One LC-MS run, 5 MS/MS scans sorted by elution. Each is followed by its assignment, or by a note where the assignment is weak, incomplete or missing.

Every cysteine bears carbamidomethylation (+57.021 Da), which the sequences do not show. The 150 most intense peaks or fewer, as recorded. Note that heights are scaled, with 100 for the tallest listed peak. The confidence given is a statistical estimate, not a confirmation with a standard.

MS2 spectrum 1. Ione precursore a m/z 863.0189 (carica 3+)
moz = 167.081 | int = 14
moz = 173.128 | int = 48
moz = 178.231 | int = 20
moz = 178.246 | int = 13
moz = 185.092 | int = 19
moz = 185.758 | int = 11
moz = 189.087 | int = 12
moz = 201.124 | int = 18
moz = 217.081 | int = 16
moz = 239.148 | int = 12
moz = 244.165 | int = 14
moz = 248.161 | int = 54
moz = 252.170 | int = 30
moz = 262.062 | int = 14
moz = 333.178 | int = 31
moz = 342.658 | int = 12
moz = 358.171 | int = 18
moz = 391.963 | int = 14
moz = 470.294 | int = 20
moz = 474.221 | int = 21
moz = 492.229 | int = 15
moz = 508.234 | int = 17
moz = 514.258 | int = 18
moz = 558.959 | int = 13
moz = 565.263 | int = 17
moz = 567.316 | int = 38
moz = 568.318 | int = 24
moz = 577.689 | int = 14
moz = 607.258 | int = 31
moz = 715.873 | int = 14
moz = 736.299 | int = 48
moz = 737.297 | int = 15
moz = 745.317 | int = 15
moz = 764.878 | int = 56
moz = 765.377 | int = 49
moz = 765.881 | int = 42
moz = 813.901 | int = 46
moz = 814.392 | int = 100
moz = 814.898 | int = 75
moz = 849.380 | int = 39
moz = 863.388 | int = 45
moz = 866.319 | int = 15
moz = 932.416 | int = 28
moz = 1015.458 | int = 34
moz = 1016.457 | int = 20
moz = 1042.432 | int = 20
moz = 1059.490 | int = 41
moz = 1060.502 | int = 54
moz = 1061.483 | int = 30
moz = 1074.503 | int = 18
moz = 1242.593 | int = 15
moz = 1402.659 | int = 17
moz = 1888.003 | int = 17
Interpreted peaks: 248.16: y2, 736.30: y6, 849.38: y7, 607.26: y5, 932.42: y8-H3PO4, 474.22: y4-H2O, 358.17: b3, 1074.50: b10, 514.26: b5, 737.30: y6 isotope, 492.23: y4
Sequence: KNDGVKESSES[+79.9663]TNTT[+79.9663]IEDEDTK - very low; alternatively KNDGVKESSEST[+79.9663]NTT[+79.9663]IEDEDTK - very low; alternatively KNDGVKESSES[+79.9663]TNT[+79.9663]TIEDEDTK - very low; alternatively KNDGVKESSES[+79.9663]T[+79.9663]NTTIEDEDTK - very low

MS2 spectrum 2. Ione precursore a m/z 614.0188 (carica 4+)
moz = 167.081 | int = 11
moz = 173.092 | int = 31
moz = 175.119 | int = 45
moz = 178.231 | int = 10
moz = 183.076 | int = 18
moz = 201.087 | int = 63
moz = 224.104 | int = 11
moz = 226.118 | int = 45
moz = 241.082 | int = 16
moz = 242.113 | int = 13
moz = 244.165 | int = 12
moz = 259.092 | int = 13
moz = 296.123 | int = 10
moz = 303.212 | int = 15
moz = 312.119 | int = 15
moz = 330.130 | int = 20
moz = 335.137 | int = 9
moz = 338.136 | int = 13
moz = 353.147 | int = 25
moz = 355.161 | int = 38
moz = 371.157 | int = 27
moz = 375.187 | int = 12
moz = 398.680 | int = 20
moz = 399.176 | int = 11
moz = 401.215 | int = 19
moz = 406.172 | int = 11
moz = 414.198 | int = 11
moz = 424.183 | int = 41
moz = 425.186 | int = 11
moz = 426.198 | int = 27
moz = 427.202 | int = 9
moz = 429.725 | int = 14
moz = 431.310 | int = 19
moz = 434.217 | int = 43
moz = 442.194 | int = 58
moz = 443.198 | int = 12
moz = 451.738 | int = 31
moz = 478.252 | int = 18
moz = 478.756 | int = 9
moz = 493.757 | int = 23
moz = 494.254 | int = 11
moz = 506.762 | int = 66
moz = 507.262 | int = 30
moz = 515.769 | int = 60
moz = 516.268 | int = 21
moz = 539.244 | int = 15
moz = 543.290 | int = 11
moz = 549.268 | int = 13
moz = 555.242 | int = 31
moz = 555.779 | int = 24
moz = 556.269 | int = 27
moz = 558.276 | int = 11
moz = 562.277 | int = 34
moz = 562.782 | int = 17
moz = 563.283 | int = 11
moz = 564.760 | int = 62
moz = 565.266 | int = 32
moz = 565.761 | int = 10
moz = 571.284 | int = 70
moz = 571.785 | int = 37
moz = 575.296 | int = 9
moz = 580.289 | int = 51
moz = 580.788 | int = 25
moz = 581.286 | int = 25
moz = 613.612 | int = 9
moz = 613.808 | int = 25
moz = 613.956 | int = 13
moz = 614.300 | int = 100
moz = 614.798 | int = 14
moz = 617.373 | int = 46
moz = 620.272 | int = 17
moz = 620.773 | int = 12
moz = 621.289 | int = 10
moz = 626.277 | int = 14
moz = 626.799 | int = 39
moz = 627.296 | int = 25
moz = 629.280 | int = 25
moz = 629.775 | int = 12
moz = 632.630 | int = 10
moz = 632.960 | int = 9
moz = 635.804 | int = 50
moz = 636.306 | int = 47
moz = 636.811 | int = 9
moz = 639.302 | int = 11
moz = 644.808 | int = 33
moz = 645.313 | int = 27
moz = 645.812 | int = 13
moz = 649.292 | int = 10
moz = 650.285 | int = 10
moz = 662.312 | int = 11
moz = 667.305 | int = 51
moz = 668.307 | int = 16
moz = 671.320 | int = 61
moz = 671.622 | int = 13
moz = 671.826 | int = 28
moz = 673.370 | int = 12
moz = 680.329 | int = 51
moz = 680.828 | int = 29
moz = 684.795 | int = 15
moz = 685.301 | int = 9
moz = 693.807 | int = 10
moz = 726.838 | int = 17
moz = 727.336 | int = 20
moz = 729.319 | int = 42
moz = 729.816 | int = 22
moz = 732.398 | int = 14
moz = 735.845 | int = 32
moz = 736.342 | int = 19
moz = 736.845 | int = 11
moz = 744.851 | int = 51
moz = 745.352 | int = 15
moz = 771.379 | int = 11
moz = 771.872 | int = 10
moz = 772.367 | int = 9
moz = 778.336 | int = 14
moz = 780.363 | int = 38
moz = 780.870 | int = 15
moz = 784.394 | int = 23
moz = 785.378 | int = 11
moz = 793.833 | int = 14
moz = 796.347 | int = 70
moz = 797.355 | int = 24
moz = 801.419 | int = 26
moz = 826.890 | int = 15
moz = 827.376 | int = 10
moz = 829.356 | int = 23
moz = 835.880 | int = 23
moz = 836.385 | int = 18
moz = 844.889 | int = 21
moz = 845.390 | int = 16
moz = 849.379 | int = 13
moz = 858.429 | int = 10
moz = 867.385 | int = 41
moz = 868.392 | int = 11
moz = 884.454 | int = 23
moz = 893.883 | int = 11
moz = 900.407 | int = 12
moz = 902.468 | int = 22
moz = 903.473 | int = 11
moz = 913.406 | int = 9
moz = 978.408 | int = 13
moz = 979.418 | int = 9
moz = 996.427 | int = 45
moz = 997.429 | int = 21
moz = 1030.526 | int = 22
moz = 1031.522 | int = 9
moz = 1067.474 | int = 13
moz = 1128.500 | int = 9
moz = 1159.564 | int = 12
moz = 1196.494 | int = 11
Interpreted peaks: 796.35: b8, 201.09: int. EA, 564.76: y10^2, 515.77: y10-H3PO4^2, 442.19: b5, 680.33: y13-H3PO4^2, 744.85: y14-H3PO4^2, 667.31: b7, 580.29: y11-H3PO4^2, 617.37: y5, 226.12: int. PQ, 996.43: b10, 175.12: y1, 729.32: y13^2, 867.39: b9, 424.18: b5-H2O, 780.36: y15-H3PO4^2, 355.16: int. PQE, 644.81: y12-H3PO4^2, 565.27: y10^2 isotope, 555.24: int. PQEAE, 173.09: int. AT, 451.74: y8-H3PO4^2, 680.83: y13-H3PO4^2 isotope, 645.31: y12-H3PO4^2 isotope, 426.20: int. EAPQ, 371.16: b4, 801.42: y7-H3PO4, 580.79: y11-H3PO4^2 isotope, 353.15: b4-H2O, 581.29: y11-H3PO4^2 2nd isotope, 629.28: y11^2, 797.36: b8 isotope, 829.36: y15^2, 902.47: y8-H3PO4, 729.82: y13^2 isotope, 1030.53: y10-H3PO4, 997.43: b10 isotope, 844.89: y16-H3PO4^2, 516.27: y10-H3PO4^2 isotope, 330.13: int. EAE, 431.31: y3, 401.22: y7-H3PO4^2, 183.08: int. EA-H2O, 620.27: y11-H2O^2, 241.08: int. EE-H2O, 668.31: b7 isotope, 845.39: y16-H3PO4^2 isotope, 539.24: b6, 780.87: y15-H3PO4^2 isotope, 312.12: int. EAE-H2O, 684.80: y12-H2O^2, 303.21: y2, 745.35: y14-H3PO4^2 isotope, 793.83: y14^2, 732.40: y6, 626.28: int. PQEAEA, 778.34: b8-H2O, 645.81: y12-H3PO4^2 2nd isotope, 259.09: int. EE, 978.41: b10-H2O, 1067.47: b11, 242.11: b3, 849.38: b9-H2O, 443.20: b5 isotope, 620.77: y11-H2O^2 isotope, 1159.56: y11-H3PO4, 224.10: b3-H2O, 414.20: a5, 425.19: b5-H2O isotope, 1196.49: b12, 868.39: b9 isotope, 903.47: y8-H3PO4 isotope, 893.88: y16^2, 649.29: b7-H2O, 650.29: b7-NH3, 693.81: y12^2, 979.42: b10-H2O isotope, 685.30: y12-H2O^2 isotope, 1031.52: y10-H3PO4 isotope, 1128.50: y10, 427.20: int. EAPQ isotope
Sequence: PGSEAPQEAEAEEGATS[+79.9663]DGEKKR - moderate

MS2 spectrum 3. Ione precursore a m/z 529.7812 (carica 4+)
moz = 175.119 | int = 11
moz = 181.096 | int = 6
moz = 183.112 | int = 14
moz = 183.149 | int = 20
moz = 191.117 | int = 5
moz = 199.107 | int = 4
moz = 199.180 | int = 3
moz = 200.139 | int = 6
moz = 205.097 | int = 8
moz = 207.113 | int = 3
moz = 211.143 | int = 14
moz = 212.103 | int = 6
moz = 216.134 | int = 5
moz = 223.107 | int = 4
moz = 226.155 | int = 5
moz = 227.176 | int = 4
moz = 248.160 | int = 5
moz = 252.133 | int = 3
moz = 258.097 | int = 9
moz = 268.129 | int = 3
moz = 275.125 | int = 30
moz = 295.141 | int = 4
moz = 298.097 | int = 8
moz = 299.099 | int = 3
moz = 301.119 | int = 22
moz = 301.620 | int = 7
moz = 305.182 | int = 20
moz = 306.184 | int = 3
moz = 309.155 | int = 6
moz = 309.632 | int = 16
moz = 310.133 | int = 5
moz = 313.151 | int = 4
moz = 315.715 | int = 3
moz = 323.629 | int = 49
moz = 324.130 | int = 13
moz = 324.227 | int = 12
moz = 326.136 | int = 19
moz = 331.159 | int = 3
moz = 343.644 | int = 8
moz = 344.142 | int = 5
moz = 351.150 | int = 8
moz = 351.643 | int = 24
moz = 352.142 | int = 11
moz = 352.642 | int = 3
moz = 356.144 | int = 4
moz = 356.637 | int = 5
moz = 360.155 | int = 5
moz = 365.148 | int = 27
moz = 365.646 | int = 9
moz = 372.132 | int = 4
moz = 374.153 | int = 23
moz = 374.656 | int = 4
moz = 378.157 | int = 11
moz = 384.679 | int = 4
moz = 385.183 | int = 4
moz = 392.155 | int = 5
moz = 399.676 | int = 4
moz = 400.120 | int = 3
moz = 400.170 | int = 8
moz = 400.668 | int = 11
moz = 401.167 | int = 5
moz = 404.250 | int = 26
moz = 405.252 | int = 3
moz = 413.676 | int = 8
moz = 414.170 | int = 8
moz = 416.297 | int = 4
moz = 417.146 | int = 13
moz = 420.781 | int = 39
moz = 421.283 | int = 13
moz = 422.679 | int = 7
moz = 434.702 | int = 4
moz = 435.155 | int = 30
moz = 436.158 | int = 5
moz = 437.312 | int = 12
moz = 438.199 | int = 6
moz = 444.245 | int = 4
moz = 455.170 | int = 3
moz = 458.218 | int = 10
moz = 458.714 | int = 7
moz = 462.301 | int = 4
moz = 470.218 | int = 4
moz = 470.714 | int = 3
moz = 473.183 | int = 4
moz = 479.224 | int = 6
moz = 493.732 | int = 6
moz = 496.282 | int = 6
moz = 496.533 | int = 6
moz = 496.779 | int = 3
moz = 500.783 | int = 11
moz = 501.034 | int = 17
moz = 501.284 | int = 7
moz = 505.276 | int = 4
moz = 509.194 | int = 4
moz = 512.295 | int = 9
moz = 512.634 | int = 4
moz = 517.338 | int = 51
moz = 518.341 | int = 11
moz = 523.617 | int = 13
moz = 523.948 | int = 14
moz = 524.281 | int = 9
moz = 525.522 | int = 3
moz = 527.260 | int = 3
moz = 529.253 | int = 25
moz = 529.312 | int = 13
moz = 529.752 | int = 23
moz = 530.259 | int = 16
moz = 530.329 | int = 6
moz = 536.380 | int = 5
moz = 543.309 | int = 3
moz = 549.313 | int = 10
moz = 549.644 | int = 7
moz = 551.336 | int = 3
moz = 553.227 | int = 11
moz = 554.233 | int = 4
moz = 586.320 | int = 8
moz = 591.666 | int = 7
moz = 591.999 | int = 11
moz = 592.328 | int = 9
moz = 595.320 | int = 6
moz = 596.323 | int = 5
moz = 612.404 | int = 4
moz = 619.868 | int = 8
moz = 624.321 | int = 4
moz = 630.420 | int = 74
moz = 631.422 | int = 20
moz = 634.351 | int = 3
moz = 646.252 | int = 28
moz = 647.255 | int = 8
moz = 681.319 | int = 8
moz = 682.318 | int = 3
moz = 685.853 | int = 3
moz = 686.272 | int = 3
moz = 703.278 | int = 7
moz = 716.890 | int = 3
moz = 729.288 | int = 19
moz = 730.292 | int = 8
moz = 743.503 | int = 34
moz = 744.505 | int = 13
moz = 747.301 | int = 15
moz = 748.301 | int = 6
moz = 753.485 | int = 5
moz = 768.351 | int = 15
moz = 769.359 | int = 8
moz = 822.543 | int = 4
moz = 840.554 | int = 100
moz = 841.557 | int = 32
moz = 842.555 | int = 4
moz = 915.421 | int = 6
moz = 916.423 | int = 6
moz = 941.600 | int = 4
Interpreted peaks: 630.42: y5, 517.34: y4, 743.50: y6, 631.42: y5 isotope, 744.51: y6 isotope, 518.34: y4 isotope, 175.12: y1, 619.87: y10^2, 200.14: a2, 612.40: y5-H2O, 416.30: y3, 505.28: precursor-H3PO4^4, 551.34: y9^2, 525.52: precursor-NH3^4, 315.72: y5^2
Sequence: QVQQNS[+79.9663]LHRDSLLTLKR - high
Formula: C86H151N30O30P
Monoisotopic mass: 2115.0950 Da
Mass error: +0.3 ppm
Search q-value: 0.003
Residues whose order the peaks leave open: Q1-L7, R9-S11, L15-K16

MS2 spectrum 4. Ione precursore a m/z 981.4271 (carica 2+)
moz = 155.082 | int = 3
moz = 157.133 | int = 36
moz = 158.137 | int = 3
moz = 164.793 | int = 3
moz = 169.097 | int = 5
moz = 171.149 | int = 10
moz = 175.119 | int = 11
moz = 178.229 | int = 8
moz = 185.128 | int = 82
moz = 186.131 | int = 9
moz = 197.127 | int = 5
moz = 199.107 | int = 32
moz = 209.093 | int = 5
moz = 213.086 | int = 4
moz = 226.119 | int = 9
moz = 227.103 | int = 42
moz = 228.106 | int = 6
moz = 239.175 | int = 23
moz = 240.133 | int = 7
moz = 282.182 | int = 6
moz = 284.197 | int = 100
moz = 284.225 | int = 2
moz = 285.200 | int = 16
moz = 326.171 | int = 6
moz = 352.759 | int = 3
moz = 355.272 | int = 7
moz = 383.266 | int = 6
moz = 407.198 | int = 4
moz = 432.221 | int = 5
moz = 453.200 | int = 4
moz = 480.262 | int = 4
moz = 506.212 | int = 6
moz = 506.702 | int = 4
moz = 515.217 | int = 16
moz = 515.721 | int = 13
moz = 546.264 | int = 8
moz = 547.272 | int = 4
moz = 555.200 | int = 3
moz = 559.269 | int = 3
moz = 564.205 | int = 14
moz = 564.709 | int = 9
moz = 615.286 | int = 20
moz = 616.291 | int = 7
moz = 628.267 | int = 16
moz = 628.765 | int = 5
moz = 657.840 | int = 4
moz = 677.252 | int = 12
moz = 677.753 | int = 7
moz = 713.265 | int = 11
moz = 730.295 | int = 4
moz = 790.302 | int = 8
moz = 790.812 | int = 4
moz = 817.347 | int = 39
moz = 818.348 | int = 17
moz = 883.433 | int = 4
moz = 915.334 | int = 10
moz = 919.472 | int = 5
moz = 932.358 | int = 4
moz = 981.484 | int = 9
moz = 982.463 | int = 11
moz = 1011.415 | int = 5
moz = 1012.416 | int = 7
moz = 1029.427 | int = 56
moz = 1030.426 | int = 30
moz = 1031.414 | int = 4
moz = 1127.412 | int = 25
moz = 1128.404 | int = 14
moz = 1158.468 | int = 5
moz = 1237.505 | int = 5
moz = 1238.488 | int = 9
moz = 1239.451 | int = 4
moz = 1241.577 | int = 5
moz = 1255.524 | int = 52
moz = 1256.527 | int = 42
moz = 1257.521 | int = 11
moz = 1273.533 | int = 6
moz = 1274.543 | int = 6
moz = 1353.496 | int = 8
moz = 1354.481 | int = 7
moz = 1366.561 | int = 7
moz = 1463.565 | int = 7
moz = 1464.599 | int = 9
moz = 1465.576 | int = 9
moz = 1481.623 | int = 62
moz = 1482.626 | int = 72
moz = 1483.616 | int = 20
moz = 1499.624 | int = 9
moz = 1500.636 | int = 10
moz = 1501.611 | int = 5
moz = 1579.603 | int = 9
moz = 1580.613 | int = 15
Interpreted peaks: 284.20: b3, 185.13: b2, 1482.63: y13-H3PO4 isotope, 1481.62: y13-H3PO4, 1029.43: y9-H3PO4, 1255.52: y11-H3PO4, 1256.53: y11-H3PO4 isotope, 227.10: int. PE, 817.35: y7-H3PO4, 157.13: a2, 199.11: int. PE-CO, 1030.43: y9-H3PO4 isotope, 1127.41: y9, 615.29: y5-H3PO4, 818.35: y7-H3PO4 isotope, 515.22: y9-H3PO4^2, 628.27: y11-H3PO4^2, 285.20: b3 isotope, 1580.61: y13 isotope, 564.21: y9^2, 515.72: y9-H3PO4^2 isotope, 677.25: y11^2, 713.27: y5, 1257.52: y11-H3PO4 2nd isotope, 175.12: y1, 915.33: y7, 1579.60: y13, 186.13: b2 isotope, 564.71: y9^2 isotope, 790.30: y13^2, 1353.50: y11, 546.26: y4, 355.27: a4, 616.29: y5-H3PO4 isotope, 677.75: y11^2 isotope, 228.11: int. PE isotope, 383.27: b4, 326.17: int. VPE, 197.13: int. VP, 628.77: y11-H3PO4^2 isotope, 432.22: y3, 1158.47: y10-H3PO4, 209.09: int. PE-H2O, 213.09: int. PD, 547.27: y4 isotope, 453.20: int. PEPE, 555.20: y9-H2O^2, 158.14: a2 isotope
Sequence: ALVVPEPEPDSDS[+79.9663]NQER - very high
Formula: C78H125N22O35P
Monoisotopic mass: 1960.8415 Da
Mass error: -1.0 ppm
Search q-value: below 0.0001
Residues whose order the peaks leave open: A1-L2, P5-E6, P7-E8, P9-D10, S11-D12, Q15-E16

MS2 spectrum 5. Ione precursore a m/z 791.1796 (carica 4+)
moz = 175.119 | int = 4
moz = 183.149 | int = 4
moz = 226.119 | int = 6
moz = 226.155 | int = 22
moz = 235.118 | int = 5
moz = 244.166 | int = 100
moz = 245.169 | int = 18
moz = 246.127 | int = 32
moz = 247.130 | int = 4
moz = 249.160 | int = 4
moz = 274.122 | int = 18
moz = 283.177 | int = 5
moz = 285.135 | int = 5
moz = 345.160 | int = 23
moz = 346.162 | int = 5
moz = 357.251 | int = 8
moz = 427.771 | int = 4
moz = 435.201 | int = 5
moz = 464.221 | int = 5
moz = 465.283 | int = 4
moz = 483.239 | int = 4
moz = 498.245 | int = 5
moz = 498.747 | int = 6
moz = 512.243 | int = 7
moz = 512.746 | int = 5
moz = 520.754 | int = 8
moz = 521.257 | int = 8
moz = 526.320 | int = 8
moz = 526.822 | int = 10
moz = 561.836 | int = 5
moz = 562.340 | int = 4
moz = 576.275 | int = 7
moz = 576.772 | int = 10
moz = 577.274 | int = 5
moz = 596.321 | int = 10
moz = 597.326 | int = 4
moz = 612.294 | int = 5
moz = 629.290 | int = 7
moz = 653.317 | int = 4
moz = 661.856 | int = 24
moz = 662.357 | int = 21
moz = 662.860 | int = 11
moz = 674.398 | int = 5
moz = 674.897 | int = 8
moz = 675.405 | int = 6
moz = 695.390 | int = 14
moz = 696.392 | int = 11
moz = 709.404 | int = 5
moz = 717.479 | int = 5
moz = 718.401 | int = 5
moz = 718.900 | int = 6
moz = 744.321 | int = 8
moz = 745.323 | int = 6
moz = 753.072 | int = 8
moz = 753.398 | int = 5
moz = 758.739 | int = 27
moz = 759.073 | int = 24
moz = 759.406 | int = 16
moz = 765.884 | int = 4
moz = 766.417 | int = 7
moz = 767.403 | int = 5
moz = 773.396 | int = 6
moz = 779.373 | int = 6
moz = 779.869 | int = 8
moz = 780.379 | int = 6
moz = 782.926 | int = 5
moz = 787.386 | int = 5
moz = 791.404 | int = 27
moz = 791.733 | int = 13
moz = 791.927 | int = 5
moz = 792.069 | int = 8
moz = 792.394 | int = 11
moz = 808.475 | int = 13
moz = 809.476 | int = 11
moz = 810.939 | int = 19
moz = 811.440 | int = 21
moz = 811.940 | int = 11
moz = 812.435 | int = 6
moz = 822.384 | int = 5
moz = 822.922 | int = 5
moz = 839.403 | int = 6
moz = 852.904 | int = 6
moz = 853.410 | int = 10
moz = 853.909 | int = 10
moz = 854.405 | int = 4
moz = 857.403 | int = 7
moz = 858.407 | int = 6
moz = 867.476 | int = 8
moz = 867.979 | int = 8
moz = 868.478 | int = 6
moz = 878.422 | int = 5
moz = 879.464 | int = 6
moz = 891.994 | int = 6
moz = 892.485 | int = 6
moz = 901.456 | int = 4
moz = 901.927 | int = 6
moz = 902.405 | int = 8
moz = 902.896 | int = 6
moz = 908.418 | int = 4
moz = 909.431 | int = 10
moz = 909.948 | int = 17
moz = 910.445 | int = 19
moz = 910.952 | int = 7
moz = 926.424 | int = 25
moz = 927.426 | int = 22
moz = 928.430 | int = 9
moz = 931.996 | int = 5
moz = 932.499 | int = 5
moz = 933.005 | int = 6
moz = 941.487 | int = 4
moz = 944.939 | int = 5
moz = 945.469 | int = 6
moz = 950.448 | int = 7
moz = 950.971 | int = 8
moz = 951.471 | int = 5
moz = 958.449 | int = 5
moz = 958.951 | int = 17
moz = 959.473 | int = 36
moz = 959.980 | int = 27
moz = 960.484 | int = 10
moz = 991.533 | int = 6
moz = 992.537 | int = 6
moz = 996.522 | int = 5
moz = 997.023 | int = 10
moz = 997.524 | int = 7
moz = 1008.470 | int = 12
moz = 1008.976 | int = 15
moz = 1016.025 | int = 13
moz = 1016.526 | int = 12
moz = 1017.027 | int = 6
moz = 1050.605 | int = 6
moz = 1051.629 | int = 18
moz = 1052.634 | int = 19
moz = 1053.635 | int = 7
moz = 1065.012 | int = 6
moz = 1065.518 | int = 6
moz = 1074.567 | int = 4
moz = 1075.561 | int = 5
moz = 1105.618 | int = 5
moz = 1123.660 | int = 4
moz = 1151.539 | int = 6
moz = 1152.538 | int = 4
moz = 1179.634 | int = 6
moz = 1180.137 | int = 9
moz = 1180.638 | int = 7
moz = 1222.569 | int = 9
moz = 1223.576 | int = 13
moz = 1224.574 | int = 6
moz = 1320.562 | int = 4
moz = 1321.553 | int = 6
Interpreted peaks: 661.86: y12^2, 662.36: y12^2 isotope, 811.44: y15^2 isotope, 810.94: y15^2, 811.94: y15^2 2nd isotope, 662.86: y12^2 2nd isotope, 997.02: y18^2 isotope, 1180.14: y22^2 isotope, 867.48: y16^2, 867.98: y16^2 isotope, 1180.64: y22^2 2nd isotope, 997.52: y18^2 2nd isotope, 933.01: y17^2 2nd isotope, 1179.63: y22^2, 868.48: y16^2 2nd isotope, 718.90: y13^2 isotope, 812.44: y15^2 3rd isotope, 996.52: y18^2, 932.00: y17^2, 932.50: y17^2 isotope, 718.40: y13^2, 175.12: y1, 1074.57: y20^2
Sequence: LKPGKS[+79.9663]LPLGVEELGQLPLAEGPCGRPLR - high
Formula: C137H234N39O42PS
Monoisotopic mass: 3160.6832 Da
Mass error: +1.9 ppm
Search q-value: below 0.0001
Residues whose order the peaks leave open: L1-L7, P8-L9, G10-V11, G15-Q16, P18-L28

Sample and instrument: Organism(s): Mus musculus. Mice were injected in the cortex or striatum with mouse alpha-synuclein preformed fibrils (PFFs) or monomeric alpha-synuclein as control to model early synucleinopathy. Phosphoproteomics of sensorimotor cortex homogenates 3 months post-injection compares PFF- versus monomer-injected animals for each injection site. Conditions of this sample: strain: C57; material: sensorimotor cortex homogenate; treatment: alpha-synuclein preformed fibrils; time: 3 months post-injection; extract: phosphopeptide enrichment (PolyMAC). Enzyme: trypsin. The spectra come from Orbitrap Fusion Lumos, and fragmentation was by HCD.